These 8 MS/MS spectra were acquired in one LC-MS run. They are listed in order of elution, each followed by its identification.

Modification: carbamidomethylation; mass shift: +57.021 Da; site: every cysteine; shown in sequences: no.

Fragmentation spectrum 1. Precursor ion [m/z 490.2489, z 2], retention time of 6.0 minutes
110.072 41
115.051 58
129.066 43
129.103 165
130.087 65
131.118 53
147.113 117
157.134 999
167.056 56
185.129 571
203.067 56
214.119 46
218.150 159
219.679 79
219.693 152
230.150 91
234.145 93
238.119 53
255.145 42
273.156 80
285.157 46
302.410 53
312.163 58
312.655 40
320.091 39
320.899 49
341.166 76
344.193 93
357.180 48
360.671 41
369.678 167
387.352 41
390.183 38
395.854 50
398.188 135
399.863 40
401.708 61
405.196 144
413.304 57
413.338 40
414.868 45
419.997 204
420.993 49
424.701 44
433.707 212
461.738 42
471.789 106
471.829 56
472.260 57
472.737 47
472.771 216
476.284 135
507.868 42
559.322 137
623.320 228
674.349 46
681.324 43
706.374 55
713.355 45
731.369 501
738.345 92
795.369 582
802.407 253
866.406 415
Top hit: LAGDM[Oxidation]K[GG]SK
Certainty: 0.99
Runners-up: none
PTMs: oxidation on M5 and a diglycine remnant of ubiquitin on K6; Bonds covered: 7 of 7; Protein's organism: Homo sapiens
Peak labels: int AG = 129.066; y1-H2O = 129.103; y1-NH3 = 130.087; y1 = 147.113; a2 = 157.134; b2 = 185.129; y2 = 234.145; y4++ = 312.163; int GDM[Oxidation] = 320.091; b4 = 357.180; y5-H2O++ = 360.671; y5++ = 369.678; int M[Oxidation]K[GG] = 390.183; y6++ = 398.188; y7-CH4SO++ = 401.708; y7-H2O++ = 424.701; y7++ = 433.707; y3 = 476.284; y4-CH4SO = 559.322; y4 = 623.320; y5-CH4SO = 674.349; y6-CH4SO = 731.369; y5 = 738.345; y6 = 795.369; y7-CH4SO = 802.407; y7 = 866.406

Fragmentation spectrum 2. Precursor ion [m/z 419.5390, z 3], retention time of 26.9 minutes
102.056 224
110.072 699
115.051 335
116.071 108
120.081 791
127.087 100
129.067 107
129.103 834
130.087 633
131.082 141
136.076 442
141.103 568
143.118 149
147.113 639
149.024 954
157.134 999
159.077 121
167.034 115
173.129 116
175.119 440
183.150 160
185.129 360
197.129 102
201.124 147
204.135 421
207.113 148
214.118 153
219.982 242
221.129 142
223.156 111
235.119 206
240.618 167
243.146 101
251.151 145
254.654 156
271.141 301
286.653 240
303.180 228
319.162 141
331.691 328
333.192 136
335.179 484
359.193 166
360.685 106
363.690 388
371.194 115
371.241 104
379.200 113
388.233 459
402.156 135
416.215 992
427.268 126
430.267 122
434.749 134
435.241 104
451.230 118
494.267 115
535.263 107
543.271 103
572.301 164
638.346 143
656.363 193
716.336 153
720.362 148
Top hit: FK[GG]M[Oxidation]PEM[Oxidation]SIK
Certainty: 0.90
Runners-up: none
PTMs: a diglycine remnant of ubiquitin on K2, oxidation on M3 and oxidation on M6; Bonds covered: 3 of 8; Protein's organism: Homo sapiens
Peak labels: E immonium = 102.056; F immonium = 120.081; y1-H2O = 129.103; y1-NH3 = 130.087; y1 = 147.113; y6++ = 360.685; y4-CH4SO = 430.267; y4 = 494.267; y6-CH4SO = 656.363; y6 = 720.362

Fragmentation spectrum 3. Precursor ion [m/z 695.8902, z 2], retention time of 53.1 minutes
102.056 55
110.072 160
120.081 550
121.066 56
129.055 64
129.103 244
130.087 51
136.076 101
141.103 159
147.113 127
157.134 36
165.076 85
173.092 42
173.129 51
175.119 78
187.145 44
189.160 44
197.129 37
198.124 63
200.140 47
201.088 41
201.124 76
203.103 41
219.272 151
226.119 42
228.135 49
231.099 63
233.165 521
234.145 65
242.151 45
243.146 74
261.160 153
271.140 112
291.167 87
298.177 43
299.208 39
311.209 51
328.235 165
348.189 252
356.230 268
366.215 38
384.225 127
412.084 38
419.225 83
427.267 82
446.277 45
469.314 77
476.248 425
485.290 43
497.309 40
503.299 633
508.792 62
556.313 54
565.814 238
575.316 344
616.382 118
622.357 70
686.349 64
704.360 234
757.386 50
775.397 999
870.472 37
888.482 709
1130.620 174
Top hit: FLK[GG]IAEVGAGGSK
Certainty: 0.99
Runners-up: none
PTMs: a diglycine remnant of ubiquitin on K3; Bonds covered: 12 of 12; Protein's organism: Homo sapiens
Peak labels: E immonium = 102.056; F immonium = 120.081; y1-H2O = 129.103; y1-NH3 = 130.087; y1 = 147.113; int AE-CO = 173.092; int AE = 201.088; int VGA = 228.135; a2 = 233.165; y2 = 234.145; b2 = 261.160; y3 = 291.167; int LK[GG]-CO = 328.235; y4 = 348.189; int LK[GG] = 356.230; y5 = 419.225; int K[GG]IA = 427.267; int LK[GG]I = 469.314; y6 = 476.248; b3-H2O = 485.290; b3 = 503.299; int K[GG]IAE = 556.313; y11++ = 565.814; y7 = 575.316; b4 = 616.382; y12++ = 622.357; y8-H2O = 686.349; y8 = 704.360; y9-H2O = 757.386; y9 = 775.397; y10-H2O = 870.472; y10 = 888.482; y11 = 1130.620

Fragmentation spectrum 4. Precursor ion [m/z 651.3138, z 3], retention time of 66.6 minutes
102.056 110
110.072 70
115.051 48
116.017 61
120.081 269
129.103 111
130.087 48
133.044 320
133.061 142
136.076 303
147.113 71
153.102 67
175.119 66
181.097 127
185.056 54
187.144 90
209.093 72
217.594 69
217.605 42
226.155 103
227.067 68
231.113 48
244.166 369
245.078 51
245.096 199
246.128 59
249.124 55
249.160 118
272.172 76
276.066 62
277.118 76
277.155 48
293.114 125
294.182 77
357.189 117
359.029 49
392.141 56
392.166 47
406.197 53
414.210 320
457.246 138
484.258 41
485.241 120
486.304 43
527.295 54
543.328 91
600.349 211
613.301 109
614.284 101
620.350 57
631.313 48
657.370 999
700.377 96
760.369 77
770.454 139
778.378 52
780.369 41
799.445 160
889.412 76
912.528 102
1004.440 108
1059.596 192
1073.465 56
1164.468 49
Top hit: QPLYEFEDCLGGGK[GG]PK
Certainty: 0.99
Runners-up: none
PTMs: a diglycine remnant of ubiquitin on K14; Bonds covered: 9 of 15; Protein's organism: Homo sapiens
Peak labels: E immonium = 102.056; int GG = 115.051; F immonium = 120.081; y1-H2O = 129.103; y1-NH3 = 130.087; C(cam) immonium = 133.044; Y immonium = 136.076; y1 = 147.113; b2-NH3 = 209.093; y2-H2O = 226.155; int ED-H2O = 227.067; y2 = 244.166; int ED = 245.078; int EF-CO = 249.124; int LY-CO = 249.160; int DC = 276.066; int EF = 277.118; int LY = 277.155; int YE = 293.114; int GGK[GG] = 357.189; int LYE = 406.197; int GGGK[GG] = 414.210; b4-H2O = 484.258; b4-NH3 = 485.241; y3 = 486.304; y4 = 543.328; y5 = 600.349; b5-H2O = 613.301; b5-NH3 = 614.284; b5 = 631.313; y6 = 657.370; b6-H2O = 760.369; y7 = 770.454; b6 = 778.378; b7-H2O = 889.412; b8-H2O = 1004.440; b9-H2O = 1164.468

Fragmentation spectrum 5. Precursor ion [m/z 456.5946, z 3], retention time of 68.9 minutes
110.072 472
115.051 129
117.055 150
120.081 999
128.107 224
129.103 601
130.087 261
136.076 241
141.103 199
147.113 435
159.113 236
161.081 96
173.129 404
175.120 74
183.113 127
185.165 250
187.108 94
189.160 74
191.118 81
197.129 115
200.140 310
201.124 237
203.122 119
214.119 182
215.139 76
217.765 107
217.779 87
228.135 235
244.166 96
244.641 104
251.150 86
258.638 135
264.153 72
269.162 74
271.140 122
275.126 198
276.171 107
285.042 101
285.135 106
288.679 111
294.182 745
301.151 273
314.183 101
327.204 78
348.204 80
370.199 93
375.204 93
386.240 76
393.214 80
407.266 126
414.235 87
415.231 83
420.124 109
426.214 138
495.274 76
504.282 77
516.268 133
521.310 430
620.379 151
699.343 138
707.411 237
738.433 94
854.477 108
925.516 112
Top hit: VTK[GG]AFSVNIFK
Certainty: 0.99
Runners-up: none
PTMs: a diglycine remnant of ubiquitin on K3; Bonds covered: 9 of 10; Protein's organism: Homo sapiens
Peak labels: F immonium = 120.081; y1-H2O = 129.103; y1-NH3 = 130.087; y1 = 147.113; a2 = 173.129; b2-H2O = 183.113; b2 = 201.124; y2-H2O = 276.171; y2 = 294.182; int SVN = 301.151; int VNI = 327.204; int NIF = 375.204; y3 = 407.266; int SVNI = 414.235; b7-H2O++ = 415.231; y4-NH3 = 504.282; y4 = 521.310; y5 = 620.379; y6 = 707.411; y7 = 854.477; y8 = 925.516

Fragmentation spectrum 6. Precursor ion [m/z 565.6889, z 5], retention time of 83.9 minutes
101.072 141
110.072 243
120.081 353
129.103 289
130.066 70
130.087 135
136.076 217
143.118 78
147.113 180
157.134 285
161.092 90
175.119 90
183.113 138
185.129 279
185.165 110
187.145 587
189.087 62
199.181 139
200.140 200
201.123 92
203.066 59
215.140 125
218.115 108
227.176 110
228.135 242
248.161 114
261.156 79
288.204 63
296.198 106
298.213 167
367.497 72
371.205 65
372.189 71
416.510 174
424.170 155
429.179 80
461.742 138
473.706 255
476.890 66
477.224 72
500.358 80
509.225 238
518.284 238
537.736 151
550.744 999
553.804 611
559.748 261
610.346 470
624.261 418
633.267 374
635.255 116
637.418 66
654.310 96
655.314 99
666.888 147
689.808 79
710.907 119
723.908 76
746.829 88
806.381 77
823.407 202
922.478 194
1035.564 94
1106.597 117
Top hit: TSGHDHPDVATM[Oxidation]LNILALVYRDQNK
Certainty: 0.99
Runners-up: none
PTMs: oxidation on M12; Bonds covered: 16 of 24
Peak labels: Q immonium = 101.072; H immonium = 110.072; y1-H2O = 129.103; y1-NH3 = 130.087; Y immonium = 136.076; y1 = 147.113; int LA-CO = 157.134; a2 = 161.092; int LA = 185.129; b2 = 189.087; int IL-CO = 199.181; int LN-CO = 200.140; a3 = 218.115; int IL = 227.176; int LN = 228.135; y2 = 261.156; int ILA = 298.213; y3-H2O = 371.205; y3-NH3 = 372.189; b8++ = 424.170; y7++ = 461.742; b9++ = 473.706; b10++ = 509.225; y8++ = 518.284; b11-H2O++ = 550.744; y9++ = 553.804; b11++ = 559.748; y10++ = 610.346; b12-H2O++ = 624.261; b12++ = 633.267; b6 = 635.255; y11++ = 666.888; b13++ = 689.808; y12++ = 723.908; b14++ = 746.829; y6-NH3 = 806.381; y6 = 823.407; y7 = 922.478; y8 = 1035.564; y9 = 1106.597

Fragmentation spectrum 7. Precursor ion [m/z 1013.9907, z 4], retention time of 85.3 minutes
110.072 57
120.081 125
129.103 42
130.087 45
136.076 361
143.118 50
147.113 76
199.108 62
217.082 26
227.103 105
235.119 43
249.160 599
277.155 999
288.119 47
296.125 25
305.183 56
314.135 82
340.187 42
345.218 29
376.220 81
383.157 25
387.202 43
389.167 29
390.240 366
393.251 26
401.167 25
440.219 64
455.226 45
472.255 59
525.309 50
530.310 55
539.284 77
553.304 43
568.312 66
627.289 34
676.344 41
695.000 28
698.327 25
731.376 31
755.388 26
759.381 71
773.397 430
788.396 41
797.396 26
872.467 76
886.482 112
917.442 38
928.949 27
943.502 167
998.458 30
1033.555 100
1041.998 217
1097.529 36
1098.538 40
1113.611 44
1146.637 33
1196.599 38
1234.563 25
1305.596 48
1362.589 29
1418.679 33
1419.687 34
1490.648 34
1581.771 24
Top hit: IYIYPDK[GG]LGYETTDALPESSTCSSTLFLPHYASAK
Certainty: 0.90
Runners-up: none
PTMs: a diglycine remnant of ubiquitin on K7; Bonds covered: 16 of 34; Protein's organism: Homo sapiens
Peak labels: H immonium = 110.072; F immonium = 120.081; y1-H2O = 129.103; y1-NH3 = 130.087; Y immonium = 136.076; y1 = 147.113; int PE-CO = 199.108; int TD = 217.082; int PE = 227.103; int PH = 235.119; a2 = 249.160; b2 = 277.155; int TDA = 288.119; int PES-H2O = 296.125; y3 = 305.183; int PES = 314.135; int LPE = 340.187; y4 = 376.220; y7++ = 387.202; int TTDA = 389.167; b3 = 390.240; int PESS = 401.167; int YIY = 440.219; int PDK[GG] = 455.226; a4 = 525.309; y5 = 539.284; b4 = 553.304; int PDK[GG]L = 568.312; int PHYASA = 627.289; y6 = 676.344; y19+++ = 695.000; y7-H2O = 755.388; y7 = 773.397; int PDK[GG]LGY = 788.396; y8 = 886.482; y17++ = 928.949; y9 = 1033.555; y19++ = 1041.998; y20++ = 1098.538; y10 = 1146.637; y14 = 1581.771

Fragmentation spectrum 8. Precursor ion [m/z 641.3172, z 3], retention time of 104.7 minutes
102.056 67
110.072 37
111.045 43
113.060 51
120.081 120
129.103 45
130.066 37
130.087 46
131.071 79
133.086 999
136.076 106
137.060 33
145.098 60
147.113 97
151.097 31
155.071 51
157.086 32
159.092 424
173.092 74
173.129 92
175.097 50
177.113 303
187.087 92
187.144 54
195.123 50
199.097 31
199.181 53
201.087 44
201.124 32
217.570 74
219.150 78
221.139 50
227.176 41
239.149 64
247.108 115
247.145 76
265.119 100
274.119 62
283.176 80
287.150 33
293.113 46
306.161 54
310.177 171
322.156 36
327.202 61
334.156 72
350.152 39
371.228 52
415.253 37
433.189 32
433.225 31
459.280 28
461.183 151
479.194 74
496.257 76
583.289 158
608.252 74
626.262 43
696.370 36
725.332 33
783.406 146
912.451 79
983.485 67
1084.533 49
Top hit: EYWFVLTAESLSWYK
Certainty: 0.99
Runners-up: none
PTMs: none; Bonds covered: 13 of 14; Protein's organism: Homo sapiens
Peak labels: a1 = 102.056; F immonium = 120.081; y1-H2O = 129.103; y1-NH3 = 130.087; Y immonium = 136.076; y1 = 147.113; W immonium = 159.092; a2 = 265.119; b2 = 293.113; y2 = 310.177; int WFV = 433.225; b3-H2O = 461.183; b3 = 479.194; y3 = 496.257; y4 = 583.289; b4-H2O = 608.252; b4 = 626.262; y5 = 696.370; b5 = 725.332; y6 = 783.406; y7 = 912.451; y8 = 983.485; y9 = 1084.533

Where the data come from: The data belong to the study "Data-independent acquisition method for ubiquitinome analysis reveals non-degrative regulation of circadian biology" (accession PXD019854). The origin of the sample is Homo sapiens. Experimental condition: strain: U2OS; material: cells; treatment: MG132 (proteasome inhibitor); dose: 10 µM; time: 4 h; medium: DMEM with 10% fetal bovine serum; extract: diGly (K-ε-GG) antibody enrichment; fraction: pool P2. The proteins underwent trypsin digestion. Recorded with HCD fragmentation (instrument: Q Exactive).